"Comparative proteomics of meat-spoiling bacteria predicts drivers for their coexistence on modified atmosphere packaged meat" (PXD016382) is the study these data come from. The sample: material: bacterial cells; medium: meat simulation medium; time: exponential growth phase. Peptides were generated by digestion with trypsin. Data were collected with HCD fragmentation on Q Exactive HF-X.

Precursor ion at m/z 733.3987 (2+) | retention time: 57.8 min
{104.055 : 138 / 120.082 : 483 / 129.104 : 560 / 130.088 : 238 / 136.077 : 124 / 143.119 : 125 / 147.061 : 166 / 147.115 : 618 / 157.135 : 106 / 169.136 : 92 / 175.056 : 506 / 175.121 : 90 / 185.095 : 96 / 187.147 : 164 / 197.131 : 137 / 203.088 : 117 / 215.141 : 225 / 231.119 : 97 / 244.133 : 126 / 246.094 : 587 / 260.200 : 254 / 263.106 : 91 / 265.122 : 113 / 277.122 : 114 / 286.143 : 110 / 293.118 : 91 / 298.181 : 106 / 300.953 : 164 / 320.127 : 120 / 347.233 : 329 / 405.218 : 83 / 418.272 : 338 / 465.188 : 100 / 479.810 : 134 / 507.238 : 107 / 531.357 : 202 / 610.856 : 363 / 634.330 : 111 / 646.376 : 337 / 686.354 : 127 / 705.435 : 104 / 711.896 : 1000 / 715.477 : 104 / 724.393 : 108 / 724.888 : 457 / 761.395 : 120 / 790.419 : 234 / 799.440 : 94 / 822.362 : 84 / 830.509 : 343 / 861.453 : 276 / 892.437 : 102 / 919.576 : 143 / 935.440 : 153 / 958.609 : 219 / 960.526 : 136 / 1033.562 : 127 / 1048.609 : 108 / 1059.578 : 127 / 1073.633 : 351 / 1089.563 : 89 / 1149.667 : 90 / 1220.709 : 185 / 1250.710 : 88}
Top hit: [Carbamyl]-MAFDKDAIIASLK (confidence 90%)
Elemental formula: C65H108N16O20S; Mass error: +12.4 ppm
Annotated peaks:
{104.055 : 138 M immonium / 120.082 : 483 F immonium / 129.104 : 560 y1-H2O / 130.088 : 238 y1-NH3 / 136.077 : 124 ? / 143.119 : 125 ? / 147.061 : 166 a1 / 147.115 : 618 y1 / 157.135 : 106 ? / 169.136 : 92 ? / 175.056 : 506 b1 / 175.121 : 90 ? / 185.095 : 96 ? / 187.147 : 164 ? / 197.131 : 137 ? / 203.088 : 117 ? / 215.141 : 225 ? / 231.119 : 97 ? / 244.133 : 126 int(DK) / 246.094 : 587 b2 / 260.200 : 254 y2 / 263.106 : 91 int(FD) / 265.122 : 113 ? / 277.122 : 114 ? / 286.143 : 110 ? / 293.118 : 91 ? / 298.181 : 106 ? / 300.953 : 164 ? / 320.127 : 120 ? / 347.233 : 329 y3 / 405.218 : 83 ? / 418.272 : 338 y4 / 465.188 : 100 ? / 479.810 : 134 y9^2 / 507.238 : 107 ? / 531.357 : 202 y5 / 610.856 : 363 y11^2 / 634.330 : 111 ? / 646.376 : 337 y12^2 / 686.354 : 127 ? / 705.435 : 104 ? / 711.896 : 1000 ? / 715.477 : 104 y7 / 724.393 : 108 precursor-H2O^2 / 724.888 : 457 precursor-NH3^2 / 761.395 : 120 ? / 790.419 : 234 ? / 799.440 : 94 ? / 822.362 : 84 b7 / 830.509 : 343 y8 / 861.453 : 276 ? / 892.437 : 102 ? / 919.576 : 143 ? / 935.440 : 153 b8 / 958.609 : 219 y9 / 960.526 : 136 ? / 1033.562 : 127 ? / 1048.609 : 108 ? / 1059.578 : 127 ? / 1073.633 : 351 y10 / 1089.563 : 89 ? / 1149.667 : 90 ? / 1220.709 : 185 y11 / 1250.710 : 88 ?}